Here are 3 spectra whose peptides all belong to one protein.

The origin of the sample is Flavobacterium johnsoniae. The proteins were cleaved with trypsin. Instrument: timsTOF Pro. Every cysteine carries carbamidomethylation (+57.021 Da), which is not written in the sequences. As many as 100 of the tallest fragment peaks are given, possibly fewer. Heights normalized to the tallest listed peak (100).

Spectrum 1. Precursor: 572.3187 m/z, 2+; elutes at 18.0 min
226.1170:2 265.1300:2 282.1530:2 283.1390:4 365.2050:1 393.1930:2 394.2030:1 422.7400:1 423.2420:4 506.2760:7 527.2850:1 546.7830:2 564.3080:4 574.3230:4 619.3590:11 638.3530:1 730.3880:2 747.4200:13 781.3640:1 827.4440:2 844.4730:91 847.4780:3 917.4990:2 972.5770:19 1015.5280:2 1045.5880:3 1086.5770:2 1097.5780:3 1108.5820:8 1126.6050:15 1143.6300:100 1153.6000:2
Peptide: GNKPQIIMSR
Estimated probability: 99%
Other candidates: none found
Fragment assignments:
ion	m/z
precursor	1143.63
y7	844.47
y8	972.58
y6	747.42
y5	619.36
y4	506.28
b3-NH3	283.14
y7-NH3	827.44
internal PQ	226.12
y3	393.19
b3-H2O	282.15
y6-NH3	730.39
y6-H2O²⁺	365.21
y7²⁺	422.74

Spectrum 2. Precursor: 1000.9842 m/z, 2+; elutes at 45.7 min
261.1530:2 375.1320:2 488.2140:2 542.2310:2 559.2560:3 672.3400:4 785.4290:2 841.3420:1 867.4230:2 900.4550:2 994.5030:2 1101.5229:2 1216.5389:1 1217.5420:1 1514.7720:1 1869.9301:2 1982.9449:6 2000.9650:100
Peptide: MENLALIDSFSEFKDNK
Estimated probability: 99%
Other candidates: none found
Fragment assignments:
ion	m/z
precursor	2000.97
b6	672.34
b5	559.26
b7	785.43
y2	261.15
b8	900.46
b3	375.13
y7	867.42
b5-NH3	542.23
y9	1101.52
b4	488.21
y16	1869.93
y10 M+1	1217.54
y10	1216.54

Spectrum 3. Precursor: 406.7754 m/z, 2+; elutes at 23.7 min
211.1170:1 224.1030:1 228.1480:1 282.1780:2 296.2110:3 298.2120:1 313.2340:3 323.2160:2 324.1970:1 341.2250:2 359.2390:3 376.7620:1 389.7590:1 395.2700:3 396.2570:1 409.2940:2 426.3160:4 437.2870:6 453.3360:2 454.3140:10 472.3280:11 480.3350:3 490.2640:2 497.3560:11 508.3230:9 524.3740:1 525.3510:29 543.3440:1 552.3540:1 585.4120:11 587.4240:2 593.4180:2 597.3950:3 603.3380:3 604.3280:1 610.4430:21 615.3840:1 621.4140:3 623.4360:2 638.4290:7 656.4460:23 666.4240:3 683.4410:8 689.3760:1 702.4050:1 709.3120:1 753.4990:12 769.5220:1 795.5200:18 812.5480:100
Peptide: RAILALR
Estimated probability: 99%
Other candidates: none found
Fragment assignments:
ion	m/z
precursor	812.55
b5	525.35
y6	656.45
a6	610.44
y4	472.33
a5	497.36
y5	585.41
b4	454.31
b5-NH3	508.32
b6	638.43
b4-NH3	437.29
a4	426.32
y3	359.24
b6-NH3	621.41
a3	313.23
b3-H2O	323.22
b3	341.23
b3-NH3	324.20
internal AIL	298.21
b2-NH3	211.12
b2	228.15

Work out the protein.
Transcription termination/antitermination protein NusA (nusA, A0A1M5G7I2).

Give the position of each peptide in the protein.
MENLALIDSFSEFKDNK (1-17), RAILALR (108-114), GNKPQIIMSR (193-202).

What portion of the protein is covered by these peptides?
8% (34 of 417 residues).